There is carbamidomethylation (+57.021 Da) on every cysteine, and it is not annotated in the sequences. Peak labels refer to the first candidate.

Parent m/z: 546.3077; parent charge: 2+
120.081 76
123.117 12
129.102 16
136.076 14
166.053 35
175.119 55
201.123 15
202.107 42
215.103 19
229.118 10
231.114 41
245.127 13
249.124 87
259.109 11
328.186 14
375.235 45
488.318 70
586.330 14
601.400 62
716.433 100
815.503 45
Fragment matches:
120.081: imm(F)
175.119: y1
201.123: internal-LS
215.103: internal-VD
229.118: internal-DI
245.127: y2-NH3
249.124: a2
259.109: b2-H2O
328.186: internal-VDI
375.235: y3
488.318: y4
601.400: y5
716.433: y6
815.503: y7
Best match: EFVDIILSR
P(correct): 99%
PTMs: none | Monoisotopic mass: 1090.6023 Da | Share of listed intensity explained: 78%

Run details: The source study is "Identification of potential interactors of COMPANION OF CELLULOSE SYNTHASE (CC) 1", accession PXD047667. Sample organism: Arabidopsis thaliana. Sample details: material: seedlings; time: 10 days growth; medium: liquid half-strength Murashige and Skoog with 1% sucrose; extract: microsomal fraction, anti-GFP immunoprecipitation. Proteins were cut into peptides with trypsin. Recorded with HCD fragmentation (instrument: Q Exactive HF).